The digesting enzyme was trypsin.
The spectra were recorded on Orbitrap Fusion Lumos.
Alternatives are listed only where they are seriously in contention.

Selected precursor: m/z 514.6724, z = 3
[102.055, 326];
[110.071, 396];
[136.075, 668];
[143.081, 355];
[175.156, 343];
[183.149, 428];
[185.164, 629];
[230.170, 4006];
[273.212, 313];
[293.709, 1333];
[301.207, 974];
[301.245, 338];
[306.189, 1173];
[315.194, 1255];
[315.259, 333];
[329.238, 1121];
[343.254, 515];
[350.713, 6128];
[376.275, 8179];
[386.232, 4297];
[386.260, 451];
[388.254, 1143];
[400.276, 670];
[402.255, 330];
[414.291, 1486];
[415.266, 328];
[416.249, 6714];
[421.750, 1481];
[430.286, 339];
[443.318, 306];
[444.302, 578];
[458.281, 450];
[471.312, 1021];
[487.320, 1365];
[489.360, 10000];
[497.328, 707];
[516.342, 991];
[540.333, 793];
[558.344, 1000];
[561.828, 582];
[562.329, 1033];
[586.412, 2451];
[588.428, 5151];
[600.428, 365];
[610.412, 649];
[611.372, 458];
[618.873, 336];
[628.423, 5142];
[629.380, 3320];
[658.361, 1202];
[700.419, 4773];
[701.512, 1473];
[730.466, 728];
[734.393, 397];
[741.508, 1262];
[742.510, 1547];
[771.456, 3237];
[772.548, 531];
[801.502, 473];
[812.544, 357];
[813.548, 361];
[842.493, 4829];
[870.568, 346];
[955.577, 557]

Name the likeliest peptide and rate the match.
(tmt)-ALTLIAGSPLK(tmt), near certain

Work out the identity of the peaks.
230.170: tag ion
273.212: a1
293.709: y3^2
301.207: b1
376.275: y1
414.291: b2
489.360: y2
497.328: b3-H2O
586.412: y3
600.428: a4
610.412: b4-H2O
628.423: b4
730.466: y5
741.508: b5
801.502: y6
812.544: b6
813.548: b6+i

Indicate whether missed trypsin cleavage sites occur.
Missed sites: 0.

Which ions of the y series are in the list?
y1, y2, y3, y5 and y6.

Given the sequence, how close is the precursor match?
The theoretical m/z is 514.6725, which gives an error of -0.3 ppm.

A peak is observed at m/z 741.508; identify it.
The signal at m/z 741.508 is annotated b5: the first 5 residues (ALTLI), charge 1+.